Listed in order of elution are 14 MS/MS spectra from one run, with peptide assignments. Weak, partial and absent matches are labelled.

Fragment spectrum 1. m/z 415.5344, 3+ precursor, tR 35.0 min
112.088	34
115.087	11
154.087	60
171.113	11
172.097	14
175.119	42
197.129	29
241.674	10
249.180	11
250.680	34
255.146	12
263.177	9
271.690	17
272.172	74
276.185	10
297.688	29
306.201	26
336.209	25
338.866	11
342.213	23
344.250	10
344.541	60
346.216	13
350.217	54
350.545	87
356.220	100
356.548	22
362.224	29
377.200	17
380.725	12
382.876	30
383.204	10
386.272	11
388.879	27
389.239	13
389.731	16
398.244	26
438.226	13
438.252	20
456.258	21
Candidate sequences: unidentified

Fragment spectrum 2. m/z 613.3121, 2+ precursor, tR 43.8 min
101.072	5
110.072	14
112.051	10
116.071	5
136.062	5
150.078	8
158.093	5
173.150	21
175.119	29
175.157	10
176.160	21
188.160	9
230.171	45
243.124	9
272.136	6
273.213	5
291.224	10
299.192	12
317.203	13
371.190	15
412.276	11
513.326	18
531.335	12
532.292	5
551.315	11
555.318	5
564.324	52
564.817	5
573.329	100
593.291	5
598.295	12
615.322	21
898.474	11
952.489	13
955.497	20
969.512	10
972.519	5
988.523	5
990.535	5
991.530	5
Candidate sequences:
* [+229.1629]-SLT[+79.9663]PTQNR, probability 55%
* [+229.1629]-S[+79.9663]LTPTQNR, probability 35%
Ions assigned under the best match: 564.324 = precursor-H3PO4^2+, 230.171 = whole tag, 175.119 = y1, 615.322 = y5, 513.326 = b3-H3PO4, 317.203 = b1, 598.295 = y5-NH3, 412.276 = b2-H2O, 272.136 = y2-NH3, 158.093 = y1-NH3, 593.291 = b3-H2O, 101.072 = immonium Q

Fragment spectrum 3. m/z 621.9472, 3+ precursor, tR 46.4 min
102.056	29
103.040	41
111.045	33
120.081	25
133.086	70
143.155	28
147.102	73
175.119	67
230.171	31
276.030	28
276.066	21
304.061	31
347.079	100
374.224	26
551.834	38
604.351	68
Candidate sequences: not identified

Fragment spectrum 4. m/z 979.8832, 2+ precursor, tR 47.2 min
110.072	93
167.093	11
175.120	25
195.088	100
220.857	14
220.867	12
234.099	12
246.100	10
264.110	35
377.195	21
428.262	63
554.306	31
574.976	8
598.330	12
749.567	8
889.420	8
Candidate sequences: unidentified

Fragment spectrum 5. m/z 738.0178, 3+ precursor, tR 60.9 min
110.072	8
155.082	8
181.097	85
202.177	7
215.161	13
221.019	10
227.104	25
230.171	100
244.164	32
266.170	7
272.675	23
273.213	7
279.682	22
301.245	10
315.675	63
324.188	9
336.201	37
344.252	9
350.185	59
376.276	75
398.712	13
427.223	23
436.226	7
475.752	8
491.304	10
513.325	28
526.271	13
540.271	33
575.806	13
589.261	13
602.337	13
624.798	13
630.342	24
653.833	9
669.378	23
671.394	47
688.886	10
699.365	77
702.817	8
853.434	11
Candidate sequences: no confident match

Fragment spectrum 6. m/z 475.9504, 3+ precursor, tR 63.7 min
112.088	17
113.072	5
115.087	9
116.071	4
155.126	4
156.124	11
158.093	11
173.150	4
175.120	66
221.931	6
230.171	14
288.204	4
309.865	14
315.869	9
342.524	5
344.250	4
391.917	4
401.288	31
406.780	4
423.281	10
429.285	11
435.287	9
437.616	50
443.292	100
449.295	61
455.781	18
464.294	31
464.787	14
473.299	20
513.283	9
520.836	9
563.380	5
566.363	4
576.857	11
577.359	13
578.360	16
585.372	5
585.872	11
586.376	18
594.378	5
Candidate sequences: not identified

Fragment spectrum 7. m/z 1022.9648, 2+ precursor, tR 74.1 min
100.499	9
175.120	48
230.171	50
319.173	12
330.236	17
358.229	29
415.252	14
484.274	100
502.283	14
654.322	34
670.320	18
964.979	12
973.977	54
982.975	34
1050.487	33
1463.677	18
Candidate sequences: unknown

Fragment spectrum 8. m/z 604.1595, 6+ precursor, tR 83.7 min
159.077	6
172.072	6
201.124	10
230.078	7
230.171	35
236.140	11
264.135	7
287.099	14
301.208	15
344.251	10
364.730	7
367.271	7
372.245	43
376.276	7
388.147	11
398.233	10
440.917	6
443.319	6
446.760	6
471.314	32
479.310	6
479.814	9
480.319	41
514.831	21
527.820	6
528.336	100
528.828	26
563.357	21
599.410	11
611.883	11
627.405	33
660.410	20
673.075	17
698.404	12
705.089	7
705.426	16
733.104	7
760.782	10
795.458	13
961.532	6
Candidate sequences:
* [+229.1629]-AADK[+229.1629]LAPAQYIRYT[+79.9663]PSQQGVAFNSGAK[+229.1629], probability 15%
* [+229.1629]-AADK[+229.1629]LAPAQY[+79.9663]IRYTPSQQGVAFNSGAK[+229.1629], probability 15%
* [+229.1629]-AADK[+229.1629]LAPAQYIRY[+79.9663]TPSQQGVAFNSGAK[+229.1629], probability 15%
* [+229.1629]-AADK[+229.1629]LAPAQYIRYTPSQQGVAFNS[+79.9663]GAK[+229.1629], probability 10%
Ions assigned under the best match: 372.245 = b2, 230.171 = whole tag, 514.831 = b6^2+, 563.357 = b7^2+, 301.208 = b1, 344.251 = a2, 376.276 = y1, 479.310 = b5^2+

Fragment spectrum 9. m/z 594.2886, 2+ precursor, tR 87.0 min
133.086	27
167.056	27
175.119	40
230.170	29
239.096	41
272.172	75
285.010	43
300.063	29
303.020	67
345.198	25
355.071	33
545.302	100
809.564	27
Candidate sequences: no reliable match

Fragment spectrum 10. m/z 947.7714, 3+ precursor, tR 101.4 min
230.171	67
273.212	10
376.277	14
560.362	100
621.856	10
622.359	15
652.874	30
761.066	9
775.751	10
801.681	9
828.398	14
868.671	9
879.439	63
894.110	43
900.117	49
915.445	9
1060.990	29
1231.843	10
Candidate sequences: not identified

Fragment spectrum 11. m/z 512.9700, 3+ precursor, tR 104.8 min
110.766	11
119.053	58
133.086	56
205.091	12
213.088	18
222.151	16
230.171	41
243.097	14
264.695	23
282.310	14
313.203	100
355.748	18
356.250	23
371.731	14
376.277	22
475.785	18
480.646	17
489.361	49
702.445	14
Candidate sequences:
* [+229.1629]-RGLS[+79.9663]LPDIK[+229.1629], probability 80%
Ions assigned: 313.203 = b4-H3PO4^2+, 489.361 = y2, 230.171 = whole tag, 376.277 = y1, 475.785 = b7-H3PO4^2+, 222.151 = b2^2+

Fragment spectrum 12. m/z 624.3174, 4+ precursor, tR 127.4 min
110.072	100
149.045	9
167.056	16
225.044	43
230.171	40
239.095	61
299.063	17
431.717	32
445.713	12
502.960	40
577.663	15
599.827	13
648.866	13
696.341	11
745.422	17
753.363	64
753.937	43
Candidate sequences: unassigned

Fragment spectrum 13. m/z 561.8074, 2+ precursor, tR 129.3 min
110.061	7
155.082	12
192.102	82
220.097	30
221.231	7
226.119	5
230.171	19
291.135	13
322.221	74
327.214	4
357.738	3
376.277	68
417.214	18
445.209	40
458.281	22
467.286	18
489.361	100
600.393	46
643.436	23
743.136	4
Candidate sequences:
* [+42.0106]-M[+15.9949]ASQASLK[+229.1629], probability 60%
Ions assigned: 489.361 = y2, 376.277 = y1, 458.281 = y7-H2O^2+, 230.171 = whole tag, 467.286 = y7^2+

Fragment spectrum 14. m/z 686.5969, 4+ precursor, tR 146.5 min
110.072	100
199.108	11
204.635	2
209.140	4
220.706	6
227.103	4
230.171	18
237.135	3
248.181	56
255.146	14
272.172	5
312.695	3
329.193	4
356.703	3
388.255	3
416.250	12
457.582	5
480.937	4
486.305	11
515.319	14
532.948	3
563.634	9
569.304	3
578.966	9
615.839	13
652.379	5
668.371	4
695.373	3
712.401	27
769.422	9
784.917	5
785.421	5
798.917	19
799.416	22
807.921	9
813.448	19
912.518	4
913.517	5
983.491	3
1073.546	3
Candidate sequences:
* [+229.1629]-WQAPSQPDSPVTC[+57.0215]RLPWGRFE, probability 30%
Ions assigned: 712.401 = b4, 799.416 = b5, 230.171 = whole tag, 416.250 = b1, 695.373 = b4-NH3, 388.255 = a1

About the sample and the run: The sample material stems from Mus musculus. Conditions of this sample: method: TMT labelled, phosphopeptide enrichment, LC-MS/MS. Enzyme: trypsin. Fragmentation: HCD.